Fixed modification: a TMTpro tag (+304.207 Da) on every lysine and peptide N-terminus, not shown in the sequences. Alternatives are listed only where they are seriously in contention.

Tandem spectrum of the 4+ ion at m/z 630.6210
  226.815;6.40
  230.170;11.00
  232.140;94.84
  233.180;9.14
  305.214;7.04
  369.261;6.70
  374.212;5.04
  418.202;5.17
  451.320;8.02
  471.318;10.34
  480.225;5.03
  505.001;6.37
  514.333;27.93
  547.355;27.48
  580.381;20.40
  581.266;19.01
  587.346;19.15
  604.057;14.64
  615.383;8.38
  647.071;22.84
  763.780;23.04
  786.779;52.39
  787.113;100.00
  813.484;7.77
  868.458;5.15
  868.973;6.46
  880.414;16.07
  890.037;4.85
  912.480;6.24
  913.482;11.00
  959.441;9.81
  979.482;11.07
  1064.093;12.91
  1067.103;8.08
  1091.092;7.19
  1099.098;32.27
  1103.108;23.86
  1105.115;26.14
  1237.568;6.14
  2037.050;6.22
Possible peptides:
1. KLKEEVVAEYADGR 99%
Mods: only the fixed ones; Chemical formula: C94[13C]21H190N22[15N]6O33; Precursor error: -1.1 ppm; Share of listed intensity explained: 41%; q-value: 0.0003; Species: Bdellovibrio bacteriovorus; Order taken from the database: L2-K3, A11-D12, G13-R14
Fragment annotation:
  226.815;6.40 <?>
  230.170;11.00 <?>
  232.140;94.84 <y2>
  233.180;9.14 <?>
  305.214;7.04 <whole tag>
  369.261;6.70 <b1(2+)>
  374.212;5.04 <?>
  418.202;5.17 <y4>
  451.320;8.02 <?>
  471.318;10.34 <b4(3+)>
  480.225;5.03 <?>
  505.001;6.37 <?>
  514.333;27.93 <b5(3+)>
  547.355;27.48 <b6(3+)>
  580.381;20.40 <b7(3+)>
  581.266;19.01 <y5>
  587.346;19.15 <?>
  604.057;14.64 <b8(3+)>
  615.383;8.38 <?>
  647.071;22.84 <b9(3+)>
  763.780;23.04 <?>
  786.779;52.39 <?>
  787.113;100.00 <?>
  813.484;7.77 <?>
  868.458;5.15 <?>
  868.973;6.46 <?>
  880.414;16.07 <y8>
  890.037;4.85 <?>
  912.480;6.24 <?>
  913.482;11.00 <?>
  959.441;9.81 <?>
  979.482;11.07 <y9>
  1064.093;12.91 <?>
  1067.103;8.08 <?>
  1091.092;7.19 <?>
  1099.098;32.27 <?>
  1103.108;23.86 <?>
  1105.115;26.14 <?>
  1237.568;6.14 <y11>
  2037.050;6.22 <?>

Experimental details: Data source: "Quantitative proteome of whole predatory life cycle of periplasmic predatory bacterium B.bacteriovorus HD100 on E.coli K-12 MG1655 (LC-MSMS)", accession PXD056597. This one is from Bdellovibrio bacteriovorus HD100. Peptides were produced with trypsin as the protease. Spectra were acquired on Orbitrap Fusion Lumos.